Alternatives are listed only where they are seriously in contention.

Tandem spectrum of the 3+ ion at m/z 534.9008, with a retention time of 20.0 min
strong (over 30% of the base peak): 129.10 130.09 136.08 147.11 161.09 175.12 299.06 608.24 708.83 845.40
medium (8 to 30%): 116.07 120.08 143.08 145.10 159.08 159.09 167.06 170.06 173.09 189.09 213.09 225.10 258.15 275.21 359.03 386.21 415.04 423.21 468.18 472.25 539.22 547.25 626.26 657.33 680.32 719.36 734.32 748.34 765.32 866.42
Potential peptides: {"HSDQASMPDDTAAQK picked at isotope +1": 0.90}
Formula: C63H100N20O27S; Matched intensity: 36%; Order not shown by the fragments: H1-S2, D3-Q4, D9-Q14
Ions assigned:
ion	m/z
y1	147.11
y7	748.34
y8	845.40
y8^2	423.21
b2	225.10
b4	468.18
b5	539.22
b6	626.26
y1-18	129.10
y1-17	130.09
y2-17	258.15
b6-18	608.24

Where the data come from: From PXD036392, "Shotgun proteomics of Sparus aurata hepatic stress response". The biological source of the sample is Sparus aurata. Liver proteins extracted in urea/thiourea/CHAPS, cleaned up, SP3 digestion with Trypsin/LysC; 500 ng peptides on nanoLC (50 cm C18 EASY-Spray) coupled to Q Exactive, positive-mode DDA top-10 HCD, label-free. Sample conditions: material: liver; trial: overcrowding; time: 54 days. For digestion, trypsin was used. MS/MS acquired on Q Exactive.